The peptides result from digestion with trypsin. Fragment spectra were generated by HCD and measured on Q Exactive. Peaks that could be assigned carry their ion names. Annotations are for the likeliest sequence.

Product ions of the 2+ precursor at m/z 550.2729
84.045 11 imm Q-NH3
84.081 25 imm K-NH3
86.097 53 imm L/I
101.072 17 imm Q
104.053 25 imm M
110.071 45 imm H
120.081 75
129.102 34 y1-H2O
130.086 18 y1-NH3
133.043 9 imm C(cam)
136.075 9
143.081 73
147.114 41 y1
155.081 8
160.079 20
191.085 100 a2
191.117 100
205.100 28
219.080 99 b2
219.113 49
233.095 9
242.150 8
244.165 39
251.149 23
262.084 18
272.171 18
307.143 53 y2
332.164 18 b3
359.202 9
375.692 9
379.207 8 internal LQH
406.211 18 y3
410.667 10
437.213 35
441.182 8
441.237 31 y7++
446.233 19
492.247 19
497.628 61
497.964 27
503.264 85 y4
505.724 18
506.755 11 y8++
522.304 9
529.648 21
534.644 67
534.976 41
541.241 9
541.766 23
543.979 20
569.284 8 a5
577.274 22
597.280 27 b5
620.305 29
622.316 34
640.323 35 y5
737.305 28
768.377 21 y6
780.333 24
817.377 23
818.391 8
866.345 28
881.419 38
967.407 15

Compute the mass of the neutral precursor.
Multiplying (m/z − 1.00728) by 2 gives a neutral mass of 1098.531 Da.

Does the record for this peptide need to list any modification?
Yes, it is modified: carbamidomethylation on C8.

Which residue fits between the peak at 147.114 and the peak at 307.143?
That is a gap of 160.029, so it matches cysteine (C) with carbamidomethylation (residue mass 160.031).

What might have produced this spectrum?
  SMLQHPVC(cam)K | high

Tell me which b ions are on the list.
b2, b3 and b5.

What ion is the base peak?
The peak at m/z 191.085 comes from a2, that is, the first 2 residues (SM), charge 1+, minus CO.

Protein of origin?
Uncharacterized protein (PSYICH_LOCUS5201, A0A9P0CTB8), residues 232 to 240; it is shared, with other genes numbering 1.